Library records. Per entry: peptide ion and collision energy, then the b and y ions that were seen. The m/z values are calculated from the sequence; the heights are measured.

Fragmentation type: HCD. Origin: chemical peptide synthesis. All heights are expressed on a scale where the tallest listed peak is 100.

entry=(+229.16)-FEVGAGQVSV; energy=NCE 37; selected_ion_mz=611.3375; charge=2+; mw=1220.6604
peak_mz,norm. int.,annotation
118.086,13,y1
205.118,61,y2
304.187,4,y3
377.239,11,b1
506.281,43,b2
605.350,37,b3
662.371,95,b4
733.408,81,b5
790.430,51,b6
918.488,100,b7
1017.557,5,b8

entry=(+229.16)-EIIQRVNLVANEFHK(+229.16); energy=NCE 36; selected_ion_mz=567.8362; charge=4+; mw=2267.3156
peak_mz,norm. int.,annotation
257.171,73,y2++
330.705,25,y3++
359.213,7,b1
376.276,86,y1
395.226,4,y4++
435.274,5,b5++
452.248,3,y5++
472.297,11,b2
484.808,2,b6++
487.766,5,y6++
513.335,81,y2
537.301,5,y7++
541.830,20,b7++
585.381,11,b3
593.843,2,y8++
598.372,36,b8++
631.690,3,b14+++
637.377,2,y14+++
647.906,38,b9++
650.864,2,y9++
660.403,16,y3
683.424,44,b10++
700.398,2,y10++
713.440,3,b4
740.446,81,b11++
789.446,5,y4
804.967,100,b12++
878.501,23,b13++
903.489,2,y5
974.526,5,y6
1195.736,1,b8
1294.804,1,b9
1365.842,1,b10

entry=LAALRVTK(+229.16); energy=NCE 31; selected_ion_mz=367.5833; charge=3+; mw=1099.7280
peak_mz,norm. int.,annotation
185.128,8,b2
366.750,2,y4++
376.276,5,y1
423.292,7,y5++
458.811,73,y6++
477.323,10,y2
494.329,100,y7++
576.392,11,y3

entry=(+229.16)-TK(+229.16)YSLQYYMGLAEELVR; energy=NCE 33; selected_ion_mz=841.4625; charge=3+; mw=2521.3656
peak_mz,norm. int.,annotation
175.119,29,y1
274.187,4,y2
331.218,3,b1
344.742,6,b2++
387.271,11,y3
426.273,8,b3++
469.789,28,b4++
516.314,15,y4
526.331,24,b5++
590.361,100,b6++
645.357,8,y5
671.892,61,b7++
716.394,18,y6
753.424,38,b8++
818.944,13,b9++
829.478,10,y7
847.455,30,b10++
886.499,46,y8
903.997,8,b11++
938.571,7,b4
939.515,8,b12++
1004.037,5,b13++
1017.540,42,y9
1051.655,8,b5
1068.558,11,b14++
1096.585,3,y16++
1174.634,5,b16++
1179.714,10,b6
1180.603,31,y10
1342.777,4,b7
1343.666,24,y11
1471.725,8,y12
1584.809,3,y13
1671.841,4,y14

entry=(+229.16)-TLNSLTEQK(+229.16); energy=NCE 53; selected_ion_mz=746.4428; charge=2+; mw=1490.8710
peak_mz,norm. int.,annotation
331.218,100,b1
376.276,25,y1
444.302,29,b2
504.334,9,y2
558.345,35,b3
633.377,3,y3
645.377,18,b4
734.425,3,y4
758.461,4,b5
859.509,2,b6

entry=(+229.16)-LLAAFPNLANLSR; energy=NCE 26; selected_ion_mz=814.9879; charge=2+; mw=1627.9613
peak_mz,norm. int.,annotation
175.119,18,y1
262.151,5,y2
343.254,95,b1
375.235,4,y3
456.338,78,b2
489.278,4,y4
527.375,65,b3
560.315,4,y5
598.413,69,b4
673.399,4,y6
745.481,92,b5
787.442,4,y7
884.495,100,y8
1031.563,49,y9
1102.600,51,y10
1140.698,9,b9
1173.637,69,y11
1254.741,5,b10
1286.722,74,y12
1454.857,8,b12

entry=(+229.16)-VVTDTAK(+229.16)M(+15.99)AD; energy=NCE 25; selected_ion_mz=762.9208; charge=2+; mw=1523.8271
peak_mz,norm. int.,annotation
329.239,71,b1
428.307,57,b2
587.366,43,b7++
644.382,100,b4
660.883,43,b8++
696.402,100,b9++
881.460,71,y6
1097.535,29,y8
1196.603,43,y9